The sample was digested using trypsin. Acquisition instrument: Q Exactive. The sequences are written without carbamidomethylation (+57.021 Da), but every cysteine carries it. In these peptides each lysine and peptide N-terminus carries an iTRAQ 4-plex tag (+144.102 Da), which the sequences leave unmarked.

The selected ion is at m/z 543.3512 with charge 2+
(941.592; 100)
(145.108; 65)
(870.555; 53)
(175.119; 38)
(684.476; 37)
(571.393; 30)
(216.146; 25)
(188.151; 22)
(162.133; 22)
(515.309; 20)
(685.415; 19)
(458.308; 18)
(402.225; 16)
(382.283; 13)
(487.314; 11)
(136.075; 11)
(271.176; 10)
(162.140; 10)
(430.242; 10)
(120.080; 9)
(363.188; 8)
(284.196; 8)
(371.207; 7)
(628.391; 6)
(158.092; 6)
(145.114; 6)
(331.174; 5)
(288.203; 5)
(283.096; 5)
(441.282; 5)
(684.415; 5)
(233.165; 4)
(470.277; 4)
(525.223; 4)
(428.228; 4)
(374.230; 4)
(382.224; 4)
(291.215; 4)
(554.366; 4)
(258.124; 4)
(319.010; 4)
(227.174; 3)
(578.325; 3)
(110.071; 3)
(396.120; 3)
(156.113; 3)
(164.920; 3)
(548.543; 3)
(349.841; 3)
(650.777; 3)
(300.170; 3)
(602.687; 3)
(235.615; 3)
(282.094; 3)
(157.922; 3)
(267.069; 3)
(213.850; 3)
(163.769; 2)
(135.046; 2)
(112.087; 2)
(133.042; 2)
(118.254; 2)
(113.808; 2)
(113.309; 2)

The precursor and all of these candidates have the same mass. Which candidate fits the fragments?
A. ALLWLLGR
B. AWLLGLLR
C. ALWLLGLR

AWLLGLLR (B).

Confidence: 99%
Peak assignments: 145.11 [intact tag], 870.56 [y_7], 175.12 [y_1], 684.48 [y_6], 571.39 [y_5], 216.15 [b_1], 188.15 [a_1], 515.31 [b_3], 685.42 [b_5], 458.31 [y_4], 402.23 [b_2], 487.31 [a_3], 271.18 [y_2-NH3], 284.20 [internal-LLG], 628.39 [b_4], 158.09 [y_1-NH3], 288.20 [y_2], 441.28 [y_4-NH3], 470.28 [internal-WLLG], 374.23 [a_2], 554.37 [y_5-NH3], 227.17 [internal-LL], 300.17 [internal-WL], 112.09 [imm. R-NH3]